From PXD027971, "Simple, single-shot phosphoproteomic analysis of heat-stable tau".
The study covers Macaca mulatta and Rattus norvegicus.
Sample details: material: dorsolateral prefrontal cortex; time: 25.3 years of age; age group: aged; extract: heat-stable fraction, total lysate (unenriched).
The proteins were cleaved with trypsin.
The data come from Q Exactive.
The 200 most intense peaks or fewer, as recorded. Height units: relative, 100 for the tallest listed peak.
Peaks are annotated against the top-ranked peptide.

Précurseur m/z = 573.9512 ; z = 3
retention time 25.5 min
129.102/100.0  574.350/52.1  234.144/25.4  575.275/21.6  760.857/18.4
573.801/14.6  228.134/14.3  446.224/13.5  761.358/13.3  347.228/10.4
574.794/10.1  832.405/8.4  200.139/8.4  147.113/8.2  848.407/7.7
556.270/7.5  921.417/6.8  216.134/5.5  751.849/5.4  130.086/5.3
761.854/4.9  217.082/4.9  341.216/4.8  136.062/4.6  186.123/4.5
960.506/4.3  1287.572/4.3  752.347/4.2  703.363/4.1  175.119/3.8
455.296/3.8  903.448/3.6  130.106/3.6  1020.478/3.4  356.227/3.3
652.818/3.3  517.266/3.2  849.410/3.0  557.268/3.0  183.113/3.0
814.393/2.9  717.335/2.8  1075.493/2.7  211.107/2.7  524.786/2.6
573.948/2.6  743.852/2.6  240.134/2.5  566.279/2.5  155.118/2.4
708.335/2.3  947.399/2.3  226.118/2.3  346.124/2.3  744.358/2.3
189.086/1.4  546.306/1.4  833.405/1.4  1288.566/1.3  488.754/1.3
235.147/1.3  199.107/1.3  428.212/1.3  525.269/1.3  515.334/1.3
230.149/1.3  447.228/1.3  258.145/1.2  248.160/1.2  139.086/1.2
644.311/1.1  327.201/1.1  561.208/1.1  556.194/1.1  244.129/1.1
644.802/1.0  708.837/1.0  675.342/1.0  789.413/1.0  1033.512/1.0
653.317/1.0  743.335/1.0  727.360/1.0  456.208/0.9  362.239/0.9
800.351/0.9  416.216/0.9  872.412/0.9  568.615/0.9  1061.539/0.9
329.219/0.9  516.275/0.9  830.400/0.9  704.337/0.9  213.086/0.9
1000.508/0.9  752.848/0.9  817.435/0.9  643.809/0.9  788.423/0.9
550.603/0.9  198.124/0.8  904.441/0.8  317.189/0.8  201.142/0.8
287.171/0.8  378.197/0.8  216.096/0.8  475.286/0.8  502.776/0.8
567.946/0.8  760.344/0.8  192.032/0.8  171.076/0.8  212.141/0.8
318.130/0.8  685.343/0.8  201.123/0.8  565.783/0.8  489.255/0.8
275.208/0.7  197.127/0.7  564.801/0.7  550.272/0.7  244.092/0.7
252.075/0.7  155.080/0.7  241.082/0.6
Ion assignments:
- 147.11: y1+
- 234.14: y2+
- 446.22: y4+
- 703.36: y6+
- 832.41: y7+
- 960.51: y8+
- 1061.54: y9+
- 652.82: y11++
- 717.34: y12++
- 760.86: y13++
- 550.27: y14+++
- 200.14: b2+
- 287.17: b3+
- 416.22: b4+
- 760.34: b7+
- 743.85: b13++
- 129.10: y1-H2O+
- 130.09: y1-NH3+
- 216.13: y2-H2O+
- 428.21: y4-H2O+
- 685.34: y6-H2O+
- 814.39: y7-H2O+
- 643.81: y11-H2O++
- 644.31: y11-NH3++
- 708.34: y12-H2O++
- 751.85: y13-H2O++
- 183.11: b2-NH3+
- 567.95: prec-H2O+++
- 573.95: prec+++
- 346.12: internal-SEE
- 130.11: y1-H2O+ isotope
- 201.14: b2+ isotope
- 235.15: y2+ isotope
- 447.23: y4+ isotope
- 550.60: y14+++ isotope
- 653.32: y11++ isotope
- 708.84: y12-H2O++ isotope
- 744.36: b13++ isotope
- 752.35: y13-H2O++ isotope
- 752.85: y13-H2O++ 2nd isotope
- 761.36: y13++ isotope
- 761.85: y13++ 2nd isotope
- 833.41: y7+ isotope
Peptide matches:
* AKSEENTKEEKPDSK (0.99)
Matched intensity: 51%; Backbone bonds with an ion: 11 of 14; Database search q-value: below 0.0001; Order taken from the database: E5-N6, E10-K11, P12-D13